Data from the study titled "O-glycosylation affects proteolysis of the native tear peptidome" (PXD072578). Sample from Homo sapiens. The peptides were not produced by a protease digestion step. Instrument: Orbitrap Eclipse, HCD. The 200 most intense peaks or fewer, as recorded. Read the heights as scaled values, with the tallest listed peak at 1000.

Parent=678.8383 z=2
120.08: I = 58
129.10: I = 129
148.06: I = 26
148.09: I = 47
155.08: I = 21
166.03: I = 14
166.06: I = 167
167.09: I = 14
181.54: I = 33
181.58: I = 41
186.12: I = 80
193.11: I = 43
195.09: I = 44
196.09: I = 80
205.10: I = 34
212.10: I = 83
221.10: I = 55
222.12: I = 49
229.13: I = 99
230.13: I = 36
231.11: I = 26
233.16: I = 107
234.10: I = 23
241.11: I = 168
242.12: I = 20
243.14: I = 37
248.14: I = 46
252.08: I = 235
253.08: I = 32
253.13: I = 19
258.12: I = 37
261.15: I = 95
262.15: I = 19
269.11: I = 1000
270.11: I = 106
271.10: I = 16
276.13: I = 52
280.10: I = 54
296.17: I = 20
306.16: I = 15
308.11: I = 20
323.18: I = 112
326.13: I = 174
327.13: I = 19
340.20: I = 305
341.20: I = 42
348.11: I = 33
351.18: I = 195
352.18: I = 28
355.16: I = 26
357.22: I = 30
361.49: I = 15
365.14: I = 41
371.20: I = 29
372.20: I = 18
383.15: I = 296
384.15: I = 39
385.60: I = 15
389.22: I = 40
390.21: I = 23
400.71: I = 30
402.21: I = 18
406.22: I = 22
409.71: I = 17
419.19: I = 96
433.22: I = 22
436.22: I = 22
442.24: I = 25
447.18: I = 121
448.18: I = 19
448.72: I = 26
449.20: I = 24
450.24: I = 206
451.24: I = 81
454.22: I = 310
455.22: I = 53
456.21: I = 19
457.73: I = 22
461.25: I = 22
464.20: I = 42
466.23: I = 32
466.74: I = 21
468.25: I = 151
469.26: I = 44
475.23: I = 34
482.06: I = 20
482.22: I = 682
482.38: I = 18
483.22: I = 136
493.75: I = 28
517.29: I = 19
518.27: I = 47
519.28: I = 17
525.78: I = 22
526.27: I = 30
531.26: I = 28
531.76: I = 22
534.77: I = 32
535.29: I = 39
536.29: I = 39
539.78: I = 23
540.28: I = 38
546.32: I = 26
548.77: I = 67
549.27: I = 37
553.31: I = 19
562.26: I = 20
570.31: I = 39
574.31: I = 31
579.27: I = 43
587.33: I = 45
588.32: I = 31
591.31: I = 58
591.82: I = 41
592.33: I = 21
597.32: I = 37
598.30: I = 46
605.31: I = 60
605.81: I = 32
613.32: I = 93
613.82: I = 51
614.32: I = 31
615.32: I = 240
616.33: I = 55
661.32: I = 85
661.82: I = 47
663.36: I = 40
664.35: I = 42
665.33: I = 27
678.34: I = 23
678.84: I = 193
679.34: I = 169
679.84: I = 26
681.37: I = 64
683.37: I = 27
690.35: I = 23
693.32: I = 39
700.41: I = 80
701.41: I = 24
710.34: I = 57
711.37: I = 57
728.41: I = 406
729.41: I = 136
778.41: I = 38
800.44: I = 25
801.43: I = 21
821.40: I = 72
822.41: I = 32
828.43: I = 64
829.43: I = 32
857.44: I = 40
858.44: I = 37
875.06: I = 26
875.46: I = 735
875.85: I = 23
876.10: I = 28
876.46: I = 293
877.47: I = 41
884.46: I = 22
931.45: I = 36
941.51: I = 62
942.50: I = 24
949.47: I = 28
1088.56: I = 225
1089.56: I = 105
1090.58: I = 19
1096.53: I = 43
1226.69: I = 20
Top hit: MHGGVPGGKQFIE, 99%
Matched intensity: 61%
Cleavages seen: 11 of 12
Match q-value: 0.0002
From protein: Extracellular glycoprotein lacritin (LACRT, Q9GZZ8)
Residues: 106-118
Observed mass: 1355.662 Da
Ion assignments:
* 148.06 = y1
* 261.15 = y2
* 664.35 = y5
* 778.41 = y7
* 875.46 = y8
* 1088.56 = y11
* 613.32 = y12 2+
* 269.11 = b2
* 326.13 = b3
* 383.15 = b4
* 482.22 = b5
* 579.27 = b6
* 693.32 = b8
* 821.40 = b9
* 949.47 = b10
* 475.23 = b10 2+
* 1096.53 = b11
* 548.77 = b11 2+
* 605.31 = b12 2+
* 857.44 = y8-H2O
* 308.11 = b3-H2O
* 365.14 = b4-H2O
* 464.20 = b5-H2O
* 402.21 = b9-H2O 2+
* 931.45 = b10-H2O
* 466.23 = b10-H2O 2+
* 241.11 = a2
* 454.22 = a5
* 678.84 = prec 2+
* 155.08 = internal-PG
* 186.12 = internal-GK
* 195.09 = internal-HG
* 212.10 = internal-PGG
* 243.14 = internal-GGK
* 248.14 = internal-QF-CO
* 276.13 = internal-QF
* 340.20 = internal-PGGK
* 351.18 = internal-HGGV
* 371.20 = internal-GGKQ
* 389.22 = internal-QFI
* 468.25 = internal-PGGKQ
* 615.32 = internal-PGGKQF
* 120.08 = F immonium
* 262.15 = y2 isotope
* 270.11 = b2 isotope
* 327.13 = b3 isotope
* 341.20 = internal-PGGK isotope
* 352.18 = internal-HGGV isotope
* 384.15 = b4 isotope
* 455.22 = a5 isotope
* 469.26 = internal-PGGKQ isotope
* 483.22 = b5 isotope
* 549.27 = b11 2+ isotope
* 605.81 = b12 2+ isotope
* 613.82 = y12 2+ isotope
* 614.32 = y12 2+ 2nd isotope
* 616.33 = internal-PGGKQF isotope
* 679.34 = prec 2+ isotope
* 679.84 = prec 2+ 2nd isotope
* 822.41 = b9 isotope
* 858.44 = y8-H2O isotope
* 876.46 = y8 isotope
* 877.47 = y8 2nd isotope
* 1089.56 = y11 isotope